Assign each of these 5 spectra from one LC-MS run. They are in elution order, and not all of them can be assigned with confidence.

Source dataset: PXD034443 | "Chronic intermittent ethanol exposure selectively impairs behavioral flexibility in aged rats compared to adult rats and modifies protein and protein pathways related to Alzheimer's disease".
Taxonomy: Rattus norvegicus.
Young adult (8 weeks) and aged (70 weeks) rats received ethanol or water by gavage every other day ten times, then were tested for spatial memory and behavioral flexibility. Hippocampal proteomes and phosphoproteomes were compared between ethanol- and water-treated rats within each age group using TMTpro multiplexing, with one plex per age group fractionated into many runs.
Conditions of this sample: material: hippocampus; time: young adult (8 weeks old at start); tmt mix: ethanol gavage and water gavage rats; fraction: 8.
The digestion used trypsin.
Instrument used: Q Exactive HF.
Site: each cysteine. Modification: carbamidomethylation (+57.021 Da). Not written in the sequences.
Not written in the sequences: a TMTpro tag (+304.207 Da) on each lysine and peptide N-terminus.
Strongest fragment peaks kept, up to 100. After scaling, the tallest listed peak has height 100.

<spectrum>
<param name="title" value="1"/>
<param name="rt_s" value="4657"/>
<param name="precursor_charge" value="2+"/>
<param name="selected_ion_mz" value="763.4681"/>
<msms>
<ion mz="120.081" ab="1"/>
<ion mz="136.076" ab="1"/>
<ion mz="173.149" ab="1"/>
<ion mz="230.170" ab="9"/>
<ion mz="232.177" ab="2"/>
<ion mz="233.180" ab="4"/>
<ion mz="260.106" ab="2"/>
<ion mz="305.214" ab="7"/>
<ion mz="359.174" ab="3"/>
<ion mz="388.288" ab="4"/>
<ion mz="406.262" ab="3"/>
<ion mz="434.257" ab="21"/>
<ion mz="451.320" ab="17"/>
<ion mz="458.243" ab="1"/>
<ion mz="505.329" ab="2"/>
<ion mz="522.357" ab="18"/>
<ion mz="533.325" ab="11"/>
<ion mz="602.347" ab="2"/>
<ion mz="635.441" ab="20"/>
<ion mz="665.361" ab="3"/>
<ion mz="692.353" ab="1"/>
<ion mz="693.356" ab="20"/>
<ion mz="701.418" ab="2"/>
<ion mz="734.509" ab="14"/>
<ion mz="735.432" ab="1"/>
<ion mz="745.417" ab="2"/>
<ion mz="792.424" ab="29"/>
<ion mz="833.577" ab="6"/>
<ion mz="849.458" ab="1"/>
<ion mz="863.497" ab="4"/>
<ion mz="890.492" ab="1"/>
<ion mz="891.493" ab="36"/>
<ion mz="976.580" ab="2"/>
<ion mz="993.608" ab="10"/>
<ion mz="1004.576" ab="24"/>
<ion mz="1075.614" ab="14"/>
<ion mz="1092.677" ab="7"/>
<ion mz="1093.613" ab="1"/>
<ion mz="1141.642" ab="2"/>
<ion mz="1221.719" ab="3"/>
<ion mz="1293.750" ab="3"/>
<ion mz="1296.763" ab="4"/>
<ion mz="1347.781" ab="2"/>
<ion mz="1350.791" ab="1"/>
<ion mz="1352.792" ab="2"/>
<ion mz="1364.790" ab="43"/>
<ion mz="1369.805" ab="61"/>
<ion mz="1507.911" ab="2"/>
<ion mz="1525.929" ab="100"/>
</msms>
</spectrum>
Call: EVCVVLAK (99%)
Assigned peaks: 1525.929 p, 891.493 b5, 792.424 b4, 1004.576 b6, 434.257 b1, 635.441 y3, 693.356 b3, 522.357 y2, 451.320 y1, 734.509 y4, 1075.614 b7, 533.325 b2, 993.608 y6, 305.214 whole tag, 1092.677 y7, 833.577 y5, 863.497 a5, 359.174 int. VCV, 665.361 a3, 406.262 a1, 505.329 a2, 976.580 y6-NH3, 260.106 int. VC, 458.243 int. VCVV

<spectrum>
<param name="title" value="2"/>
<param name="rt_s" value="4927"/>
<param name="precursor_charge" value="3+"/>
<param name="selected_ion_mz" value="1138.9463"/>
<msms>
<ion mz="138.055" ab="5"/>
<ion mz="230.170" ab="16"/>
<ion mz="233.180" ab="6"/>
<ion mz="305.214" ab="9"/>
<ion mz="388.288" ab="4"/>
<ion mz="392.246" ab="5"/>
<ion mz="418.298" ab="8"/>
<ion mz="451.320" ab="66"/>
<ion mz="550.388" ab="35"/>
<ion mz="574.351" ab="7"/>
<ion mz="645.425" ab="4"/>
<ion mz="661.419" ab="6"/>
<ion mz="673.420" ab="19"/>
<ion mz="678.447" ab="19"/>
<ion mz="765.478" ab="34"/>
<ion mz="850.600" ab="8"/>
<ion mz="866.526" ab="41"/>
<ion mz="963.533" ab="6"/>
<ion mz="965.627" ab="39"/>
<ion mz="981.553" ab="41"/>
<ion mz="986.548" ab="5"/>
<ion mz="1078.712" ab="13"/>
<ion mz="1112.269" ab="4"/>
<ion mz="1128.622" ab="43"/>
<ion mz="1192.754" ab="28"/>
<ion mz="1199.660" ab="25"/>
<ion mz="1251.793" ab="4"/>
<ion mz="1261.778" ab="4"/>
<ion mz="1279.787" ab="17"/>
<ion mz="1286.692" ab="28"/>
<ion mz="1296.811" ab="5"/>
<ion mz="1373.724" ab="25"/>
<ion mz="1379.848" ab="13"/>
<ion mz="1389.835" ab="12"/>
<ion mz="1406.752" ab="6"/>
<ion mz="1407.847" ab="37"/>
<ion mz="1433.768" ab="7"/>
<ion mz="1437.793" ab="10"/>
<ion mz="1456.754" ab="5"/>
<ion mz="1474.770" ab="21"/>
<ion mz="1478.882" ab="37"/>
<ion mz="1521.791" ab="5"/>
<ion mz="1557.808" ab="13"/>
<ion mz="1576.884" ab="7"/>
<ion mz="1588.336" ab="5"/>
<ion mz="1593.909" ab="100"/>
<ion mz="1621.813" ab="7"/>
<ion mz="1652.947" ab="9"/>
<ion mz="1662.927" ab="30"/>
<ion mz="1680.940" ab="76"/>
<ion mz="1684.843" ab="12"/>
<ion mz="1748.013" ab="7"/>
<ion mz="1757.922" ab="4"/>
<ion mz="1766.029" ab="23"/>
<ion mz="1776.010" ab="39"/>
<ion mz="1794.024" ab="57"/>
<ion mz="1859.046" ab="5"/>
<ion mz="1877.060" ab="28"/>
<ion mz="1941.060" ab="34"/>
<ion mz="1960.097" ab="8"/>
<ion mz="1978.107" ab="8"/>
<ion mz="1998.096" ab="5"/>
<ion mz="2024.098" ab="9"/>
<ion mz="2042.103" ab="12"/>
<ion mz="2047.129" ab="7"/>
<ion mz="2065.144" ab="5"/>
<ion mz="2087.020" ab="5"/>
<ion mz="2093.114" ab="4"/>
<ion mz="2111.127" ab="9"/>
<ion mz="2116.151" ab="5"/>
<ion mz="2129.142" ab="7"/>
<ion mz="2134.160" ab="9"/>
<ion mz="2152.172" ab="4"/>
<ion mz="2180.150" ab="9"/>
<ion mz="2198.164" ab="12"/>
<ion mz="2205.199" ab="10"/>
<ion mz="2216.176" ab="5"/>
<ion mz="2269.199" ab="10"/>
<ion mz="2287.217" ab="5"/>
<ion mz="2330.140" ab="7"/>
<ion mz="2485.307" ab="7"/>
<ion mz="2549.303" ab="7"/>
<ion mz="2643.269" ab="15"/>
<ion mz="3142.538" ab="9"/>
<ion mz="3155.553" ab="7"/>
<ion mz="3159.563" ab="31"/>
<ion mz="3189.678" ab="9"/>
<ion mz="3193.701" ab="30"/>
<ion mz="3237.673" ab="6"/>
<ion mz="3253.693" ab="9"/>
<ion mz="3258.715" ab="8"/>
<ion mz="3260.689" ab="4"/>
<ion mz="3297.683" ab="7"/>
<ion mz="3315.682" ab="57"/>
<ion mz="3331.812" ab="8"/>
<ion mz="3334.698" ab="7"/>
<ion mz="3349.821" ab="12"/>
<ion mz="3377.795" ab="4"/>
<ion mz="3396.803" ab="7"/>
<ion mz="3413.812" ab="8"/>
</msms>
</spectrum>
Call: LKDLNSQADSLM[Oxidation]TSSAFDTSQVK (99%)
Assigned peaks: 1593.909 b9, 1680.940 b10, 451.320 y1, 1794.024 b11, 1128.622 y7, 866.526 y5, 981.553 y6, 965.627 b3, 1776.010 b11-H2O, 1407.847 b7, 1478.882 b8, 550.388 y2, 1941.060 b12, 765.478 y4, 1662.927 b10-H2O, 1192.754 b5, 1286.692 y9, 1877.060 b12-CH4SO, 1373.724 y10, 1199.660 y8, 1766.029 a11, 1474.770 y11, 678.447 y3, 1279.787 b6, 1379.848 a7, 1078.712 b4, 1557.808 y12-CH4SO, 2042.103 b13, 1389.835 b7-H2O, 2198.164 b15-H2O, 2269.199 b16-H2O, 2111.127 b14-H2O, 1652.947 a10, 2024.098 b13-H2O, 305.214 whole tag, 1978.107 b13-CH4SO, 850.600 b2, 418.298 b1, 2549.303 b18, 2129.142 b14, 2485.307 b18-CH4SO, 1576.884 b9-NH3, 1621.813 y12, 661.419 y3-NH3, 2065.144 b14-CH4SO, 1456.754 y11-H2O, 2287.217 b16, 2216.176 b15, 1261.778 b6-H2O, 2152.172 b15-CH4SO, 1757.922 y14-CH4SO, 1251.793 a6

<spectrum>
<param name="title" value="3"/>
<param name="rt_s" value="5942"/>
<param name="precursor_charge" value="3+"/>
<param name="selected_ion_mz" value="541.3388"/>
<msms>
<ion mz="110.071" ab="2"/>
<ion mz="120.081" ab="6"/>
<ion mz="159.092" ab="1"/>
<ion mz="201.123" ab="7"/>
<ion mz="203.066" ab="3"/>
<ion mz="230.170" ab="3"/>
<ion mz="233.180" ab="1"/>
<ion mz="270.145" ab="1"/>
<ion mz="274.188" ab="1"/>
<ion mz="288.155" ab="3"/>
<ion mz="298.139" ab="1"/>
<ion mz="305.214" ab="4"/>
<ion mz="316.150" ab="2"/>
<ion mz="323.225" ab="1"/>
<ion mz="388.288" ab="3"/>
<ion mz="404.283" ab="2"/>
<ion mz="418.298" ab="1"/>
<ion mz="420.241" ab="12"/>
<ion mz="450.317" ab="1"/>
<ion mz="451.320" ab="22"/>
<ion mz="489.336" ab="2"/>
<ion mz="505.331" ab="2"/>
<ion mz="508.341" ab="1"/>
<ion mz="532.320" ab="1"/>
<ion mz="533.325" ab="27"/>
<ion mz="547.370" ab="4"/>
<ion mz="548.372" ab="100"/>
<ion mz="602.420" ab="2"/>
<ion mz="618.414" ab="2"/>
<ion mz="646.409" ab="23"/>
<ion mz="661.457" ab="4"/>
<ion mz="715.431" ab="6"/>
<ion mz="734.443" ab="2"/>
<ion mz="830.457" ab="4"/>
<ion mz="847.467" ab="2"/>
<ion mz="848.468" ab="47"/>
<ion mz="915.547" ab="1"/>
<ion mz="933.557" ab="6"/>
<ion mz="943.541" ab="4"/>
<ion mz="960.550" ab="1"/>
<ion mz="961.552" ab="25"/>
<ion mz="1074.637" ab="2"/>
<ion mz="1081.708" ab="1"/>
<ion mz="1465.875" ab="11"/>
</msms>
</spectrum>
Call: ILSDDIPIK (60%); alternatively ILSDDIIPK (35%)
Assigned peaks for the first candidate: 848.468 b5, 961.552 b6, 451.320 y1, 715.431 b4-H2O, 933.557 a6, 943.541 b6-H2O, 830.457 b5-H2O, 661.457 y3, 305.214 whole tag, 618.414 b3, 316.150 int. LSD, 418.298 b1, 298.139 int. LSD-H2O

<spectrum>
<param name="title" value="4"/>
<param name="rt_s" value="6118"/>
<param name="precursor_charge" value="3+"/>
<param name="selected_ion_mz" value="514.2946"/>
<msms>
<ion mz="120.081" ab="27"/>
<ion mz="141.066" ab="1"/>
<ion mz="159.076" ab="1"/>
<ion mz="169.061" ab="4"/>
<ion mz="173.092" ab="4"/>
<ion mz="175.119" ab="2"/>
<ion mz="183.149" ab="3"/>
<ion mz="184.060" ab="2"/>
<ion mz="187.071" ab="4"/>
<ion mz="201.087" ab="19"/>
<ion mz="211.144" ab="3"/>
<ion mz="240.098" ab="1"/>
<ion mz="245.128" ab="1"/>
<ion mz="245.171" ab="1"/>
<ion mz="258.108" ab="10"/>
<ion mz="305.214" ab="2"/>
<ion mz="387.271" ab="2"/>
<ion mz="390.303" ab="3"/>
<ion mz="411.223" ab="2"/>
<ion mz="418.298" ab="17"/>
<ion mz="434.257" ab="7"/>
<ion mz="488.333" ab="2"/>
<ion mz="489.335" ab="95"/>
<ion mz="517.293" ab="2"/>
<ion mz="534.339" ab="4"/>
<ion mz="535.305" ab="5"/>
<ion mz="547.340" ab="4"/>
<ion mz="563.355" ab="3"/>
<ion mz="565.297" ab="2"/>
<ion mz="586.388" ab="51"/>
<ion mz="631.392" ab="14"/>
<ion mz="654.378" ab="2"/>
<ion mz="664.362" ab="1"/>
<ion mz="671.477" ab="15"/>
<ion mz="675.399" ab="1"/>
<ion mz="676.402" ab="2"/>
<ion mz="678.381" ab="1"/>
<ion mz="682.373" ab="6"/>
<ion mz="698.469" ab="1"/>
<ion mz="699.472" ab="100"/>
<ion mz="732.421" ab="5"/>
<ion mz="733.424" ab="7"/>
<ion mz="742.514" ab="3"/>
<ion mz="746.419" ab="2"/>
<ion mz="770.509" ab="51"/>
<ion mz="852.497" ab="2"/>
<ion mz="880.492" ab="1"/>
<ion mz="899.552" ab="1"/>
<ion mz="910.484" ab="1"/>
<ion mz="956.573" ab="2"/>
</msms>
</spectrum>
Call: ETFLDPFVLR (90%)
Assigned peaks: 120.081 immonium F, 631.392 y5, 434.257 b1, 682.373 b3, 535.305 b2, 534.339 y4, 305.214 whole tag, 654.378 a3, 175.119 y1, 387.271 y3, 746.419 y6, 517.293 b2-H2O, 910.484 b5, 664.362 b3-H2O

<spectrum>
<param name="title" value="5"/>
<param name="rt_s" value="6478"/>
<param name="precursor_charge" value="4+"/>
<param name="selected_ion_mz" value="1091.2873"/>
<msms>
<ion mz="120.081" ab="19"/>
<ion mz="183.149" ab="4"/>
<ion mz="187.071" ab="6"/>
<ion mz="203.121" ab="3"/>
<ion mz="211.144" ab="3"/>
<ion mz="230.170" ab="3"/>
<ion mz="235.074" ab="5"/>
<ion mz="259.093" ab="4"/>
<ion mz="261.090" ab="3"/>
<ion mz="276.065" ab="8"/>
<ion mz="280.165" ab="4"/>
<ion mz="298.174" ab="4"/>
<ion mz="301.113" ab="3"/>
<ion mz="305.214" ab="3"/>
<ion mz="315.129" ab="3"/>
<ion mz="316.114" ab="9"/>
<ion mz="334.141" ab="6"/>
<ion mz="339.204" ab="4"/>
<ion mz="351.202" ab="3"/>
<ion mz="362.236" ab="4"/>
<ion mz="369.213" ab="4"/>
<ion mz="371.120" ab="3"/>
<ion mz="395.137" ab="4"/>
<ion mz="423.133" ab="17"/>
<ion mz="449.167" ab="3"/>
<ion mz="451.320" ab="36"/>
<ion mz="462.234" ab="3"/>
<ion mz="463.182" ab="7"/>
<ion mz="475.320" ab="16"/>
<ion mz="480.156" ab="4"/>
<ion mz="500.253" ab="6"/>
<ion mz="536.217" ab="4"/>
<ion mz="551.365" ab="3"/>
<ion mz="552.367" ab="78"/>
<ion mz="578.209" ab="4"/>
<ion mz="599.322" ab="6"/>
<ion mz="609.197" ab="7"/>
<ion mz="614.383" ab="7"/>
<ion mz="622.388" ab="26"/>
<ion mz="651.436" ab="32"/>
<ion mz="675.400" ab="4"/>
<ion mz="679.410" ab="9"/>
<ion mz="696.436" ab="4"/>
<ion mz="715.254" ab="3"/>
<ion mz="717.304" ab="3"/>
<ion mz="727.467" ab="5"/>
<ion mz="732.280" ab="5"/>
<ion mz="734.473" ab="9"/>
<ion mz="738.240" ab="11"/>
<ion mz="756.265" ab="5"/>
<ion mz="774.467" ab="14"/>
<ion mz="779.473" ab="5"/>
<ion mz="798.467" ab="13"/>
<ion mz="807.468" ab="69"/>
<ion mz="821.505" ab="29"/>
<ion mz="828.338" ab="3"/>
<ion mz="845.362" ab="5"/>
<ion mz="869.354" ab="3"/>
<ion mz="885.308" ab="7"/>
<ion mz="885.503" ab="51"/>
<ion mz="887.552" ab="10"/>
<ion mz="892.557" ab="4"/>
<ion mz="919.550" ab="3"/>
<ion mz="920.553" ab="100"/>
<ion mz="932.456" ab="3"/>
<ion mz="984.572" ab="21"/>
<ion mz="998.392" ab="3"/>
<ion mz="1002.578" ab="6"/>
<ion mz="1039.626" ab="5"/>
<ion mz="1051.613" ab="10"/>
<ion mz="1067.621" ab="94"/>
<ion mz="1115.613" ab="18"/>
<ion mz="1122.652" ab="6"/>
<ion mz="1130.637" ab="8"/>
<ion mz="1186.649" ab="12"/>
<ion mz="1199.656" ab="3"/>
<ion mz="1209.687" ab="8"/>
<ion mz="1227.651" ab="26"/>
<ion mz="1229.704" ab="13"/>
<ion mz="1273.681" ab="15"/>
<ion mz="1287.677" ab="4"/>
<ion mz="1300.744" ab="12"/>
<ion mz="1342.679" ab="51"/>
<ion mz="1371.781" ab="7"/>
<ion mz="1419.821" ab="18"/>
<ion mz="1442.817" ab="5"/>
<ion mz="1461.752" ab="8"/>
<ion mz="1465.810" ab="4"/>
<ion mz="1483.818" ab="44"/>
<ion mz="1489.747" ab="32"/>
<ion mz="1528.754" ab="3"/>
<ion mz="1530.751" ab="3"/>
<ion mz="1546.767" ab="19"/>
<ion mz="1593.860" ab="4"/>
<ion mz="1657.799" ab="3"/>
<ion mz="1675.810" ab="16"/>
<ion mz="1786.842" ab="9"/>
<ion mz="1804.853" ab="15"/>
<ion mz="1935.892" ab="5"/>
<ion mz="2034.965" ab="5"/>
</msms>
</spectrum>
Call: GLFGQLFCDFGEEMVLTDSNGEQPLSAMVSM[Oxidation]VTK (99%)
Assigned peaks: 920.553 b6, 1067.621 b7, 552.367 y2, 807.468 b5, 885.503 y5, 1342.679 b9, 1483.818 y11, 451.320 y1, 1489.747 b10, 651.436 y3, 821.505 y5-CH4SO, 1227.651 b8, 622.388 b3, 984.572 y6, 1546.767 b11, 120.081 immonium F, 1115.613 y7, 1419.821 y11-CH4SO, 423.133 int. FCD, 1675.810 b12, 475.320 b2, 1273.681 y9, 1804.853 b13, 798.467 y4, 1186.649 y8, 1051.613 y7-CH4SO, 679.410 b4, 1786.842 b13-H2O, 316.114 int. GEE, 734.473 y4-CH4SO, 276.065 int. CD, 1461.752 a10, 1209.687 y9-CH4SO, 463.182 int. FGEE, 334.141 int. FGE, 1122.652 y8-CH4SO, 187.071 int. GE, 500.253 int. PLSAM, 599.322 int. PLSAMV, 1935.892 b14, 1039.626 a7, 235.074 int. SM[Oxidation], 2034.965 b15, 779.473 a5, 536.217 int. LFCD, 259.093 int. EE, 1593.860 y12-H2O, 892.557 a6, 1465.810 y11-H2O, 480.156 int. CDFG, 298.174 int. PLS, 362.236 b1, 280.165 int. PLS-H2O, 369.213 int. PLSA, 183.149 int. PL-CO, 339.204 int. QPL, 1199.656 a8, 1657.799 b12-H2O, 315.129 int. GEQ, 261.090 int. EM, 211.144 int. PL, 449.167 int. DFGE, 301.113 int. NGE, 305.214 whole tag, 1528.754 b11-H2O